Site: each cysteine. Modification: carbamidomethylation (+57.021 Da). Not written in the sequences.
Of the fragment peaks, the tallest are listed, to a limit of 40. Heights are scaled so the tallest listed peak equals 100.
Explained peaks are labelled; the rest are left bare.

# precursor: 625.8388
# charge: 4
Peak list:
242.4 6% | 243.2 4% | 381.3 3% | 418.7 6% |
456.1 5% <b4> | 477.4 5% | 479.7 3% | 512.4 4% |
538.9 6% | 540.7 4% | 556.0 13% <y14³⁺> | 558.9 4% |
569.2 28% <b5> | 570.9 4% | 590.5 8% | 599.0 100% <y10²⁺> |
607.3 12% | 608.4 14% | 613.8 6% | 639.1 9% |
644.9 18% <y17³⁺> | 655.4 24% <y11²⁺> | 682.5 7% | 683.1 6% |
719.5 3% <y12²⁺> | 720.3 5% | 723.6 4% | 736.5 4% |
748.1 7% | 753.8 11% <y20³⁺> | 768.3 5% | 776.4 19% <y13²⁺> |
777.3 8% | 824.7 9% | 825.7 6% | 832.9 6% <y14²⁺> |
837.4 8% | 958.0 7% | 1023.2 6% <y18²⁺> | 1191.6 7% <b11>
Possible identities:
1. LQDVLPGIINQLGPDNMEHLKR: 0.90
Modifications: none
Chemical formula: C109H182N32O33S
Calculated mass: 2499.3268 Da
Precursor error: -0.3 ppm
Explained intensity: 58%
Bonds covered: 8 of 21
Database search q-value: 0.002
Neutral mass: 2499.326 Da

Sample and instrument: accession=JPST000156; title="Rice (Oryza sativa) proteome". The sample originates from Oryza sativa. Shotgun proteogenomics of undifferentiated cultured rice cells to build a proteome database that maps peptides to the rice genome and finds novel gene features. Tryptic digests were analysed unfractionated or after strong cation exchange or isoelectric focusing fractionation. Tryptic digests of cultured rice cell proteins, optionally fractionated by SCX or IEF; nanoLC-MS/MS on an LTQ Orbitrap hybrid ion trap-orbitrap. The sample: material: undifferentiated cultured cells; extract: tryptic digest. The digestion used trypsin. The peptides were measured on LTQ Orbitrap. Expect fragment mass errors of up to 0.5 m/z.